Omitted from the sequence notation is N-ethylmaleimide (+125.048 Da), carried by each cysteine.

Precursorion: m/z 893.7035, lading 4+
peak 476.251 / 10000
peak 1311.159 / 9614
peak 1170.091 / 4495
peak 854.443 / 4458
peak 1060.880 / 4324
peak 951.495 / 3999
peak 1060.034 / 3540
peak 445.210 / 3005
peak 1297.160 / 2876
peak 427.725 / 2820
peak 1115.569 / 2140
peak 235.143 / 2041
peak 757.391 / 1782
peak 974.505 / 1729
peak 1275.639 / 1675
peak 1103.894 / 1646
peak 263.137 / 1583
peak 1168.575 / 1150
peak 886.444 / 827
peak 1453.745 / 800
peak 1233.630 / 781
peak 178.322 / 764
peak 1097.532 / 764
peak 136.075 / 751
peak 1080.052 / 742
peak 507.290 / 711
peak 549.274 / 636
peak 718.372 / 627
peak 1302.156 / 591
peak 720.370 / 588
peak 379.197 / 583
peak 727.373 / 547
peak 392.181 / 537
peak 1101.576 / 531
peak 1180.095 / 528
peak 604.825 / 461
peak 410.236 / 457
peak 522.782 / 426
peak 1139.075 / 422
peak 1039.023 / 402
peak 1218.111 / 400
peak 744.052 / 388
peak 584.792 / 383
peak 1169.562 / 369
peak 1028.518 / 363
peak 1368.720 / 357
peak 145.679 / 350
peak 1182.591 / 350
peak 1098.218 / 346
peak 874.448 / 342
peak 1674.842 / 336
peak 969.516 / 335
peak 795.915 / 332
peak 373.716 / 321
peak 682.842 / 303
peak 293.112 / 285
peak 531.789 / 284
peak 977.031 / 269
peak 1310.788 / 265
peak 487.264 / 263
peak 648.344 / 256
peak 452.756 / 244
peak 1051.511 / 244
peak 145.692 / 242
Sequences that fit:
#1 VYEPPVRQPAASSAPFVRPSSDPNAPPPSKPPTM | 0.90
Molecular formula: C160H247N43O48S | Precursor mass error: -2.3 ppm | Explained intensity: 78% | Precursor neutral mass: 3570.785 Da | Cleavage: one end was not made by the enzyme | Stretches of unproven order: V1-Y2, P5-Q8, P9-A10, S13-A14, P15-R18, P19-D22, P23-N24, P28-K30, P31-M34
Identified fragments: immonium Y at 136.075 | a2 at 235.143 | b2 at 263.137 | int. YE at 293.112 | y7++ at 379.197 | b3 at 392.181 | y8++ at 427.725 | y4 at 445.210 | y9++ at 476.251 | int. PPPSK at 507.290 | b11++ at 604.825 | b12++ at 648.344 | b13-H2O++ at 682.842 | b14-H2O++ at 718.372 | b14++ at 727.373 | y7 at 757.391 | y31++++ at 795.915 | y8 at 854.443 | b25+++ at 874.448 | y9 at 951.495 | b8 at 969.516 | b18++ at 977.031 | y30+++ at 1028.518 | y20-NH3++ at 1051.511 | y20++ at 1060.034 | y31+++ at 1060.880 | y32+++ at 1103.894 | y22++ at 1139.075 | b22++ at 1170.091 | y23++ at 1182.591 | y24++ at 1218.111 | y12 at 1233.630 | b24++ at 1275.639 | y26++ at 1302.156 | b25++ at 1311.159 | b14 at 1453.745

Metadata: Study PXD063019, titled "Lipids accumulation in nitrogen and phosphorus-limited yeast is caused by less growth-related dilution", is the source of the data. The study's record names Yarrowia lipolytica and Rhodotorula toruloides. Peptides were generated by digestion with trypsin. MS2 fragmentation method: HCD.